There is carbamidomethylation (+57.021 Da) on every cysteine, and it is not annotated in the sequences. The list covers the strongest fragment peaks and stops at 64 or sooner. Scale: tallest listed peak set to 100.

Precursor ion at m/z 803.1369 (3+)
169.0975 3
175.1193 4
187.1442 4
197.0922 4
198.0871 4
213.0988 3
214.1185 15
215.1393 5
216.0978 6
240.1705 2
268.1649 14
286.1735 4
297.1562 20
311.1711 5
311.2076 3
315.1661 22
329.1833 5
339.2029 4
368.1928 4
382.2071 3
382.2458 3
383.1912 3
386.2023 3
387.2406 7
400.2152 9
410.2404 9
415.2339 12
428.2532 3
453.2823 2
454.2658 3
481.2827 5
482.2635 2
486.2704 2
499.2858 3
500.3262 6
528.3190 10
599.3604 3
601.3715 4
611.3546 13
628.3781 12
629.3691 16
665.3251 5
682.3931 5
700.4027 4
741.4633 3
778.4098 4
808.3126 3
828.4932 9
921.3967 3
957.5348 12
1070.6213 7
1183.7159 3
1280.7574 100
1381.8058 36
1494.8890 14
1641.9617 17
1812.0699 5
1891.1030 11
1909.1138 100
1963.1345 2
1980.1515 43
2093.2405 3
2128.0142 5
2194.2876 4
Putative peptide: VNTIAPGLFLTPLLESLPEKVR
Probability: 99%
Precursor error: +0.1 ppm | Matched intensity: 86% | Bond coverage: 16 of 21 | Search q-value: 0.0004 | Protein's organism: Nematostella vectensis | Residues the ladder does not order: V1-N2, G7-L8, P18-V21
Peak identities: 169.0975 (internal-AP) | 175.1193 (y1) | 187.1442 (internal-TI-28) | 197.0922 (b2-17) | 198.0871 (internal-NT-18) | 214.1185 (b2) | 215.1393 (internal-TI) | 216.0978 (internal-NT) | 268.1649 (internal-PGL) | 297.1562 (b3-18) | 311.1711 (internal-NTI-18) | 315.1661 (b3) | 329.1833 (internal-NTI) | 339.2029 (internal-IAPG) | 410.2404 (b4-18) | 415.2339 (internal-PGLF) | 428.2532 (b4) | 454.2658 (internal-PEKV) | 482.2635 (b5-17) | 499.2858 (b5) | 528.3190 (internal-PGLFL) | 611.3546 (y5-17) | 628.3781 (y5) | 629.3691 (internal-PGLFLT) | 741.4633 (y6) | 828.4932 (y7) | 957.5348 (y8) | 1070.6213 (y9) | 1183.7159 (y10) | 1280.7574 (y11) | 1381.8058 (y12) | 1494.8890 (y13) | 1641.9617 (y14) | 1812.0699 (y16) | 1891.1030 (y17-18) | 1909.1138 (y17) | 1963.1345 (y18-17) | 1980.1515 (y18) | 2093.2405 (y19) | 2194.2876 (y20)

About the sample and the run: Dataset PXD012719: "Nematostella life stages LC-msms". The sample derives from Nematostella vectensis. The protease here was trypsin. Which instrument? Q Exactive. Multiply charged fragments may be listed at their singly charged m/z, since the data were charge-deconvoluted.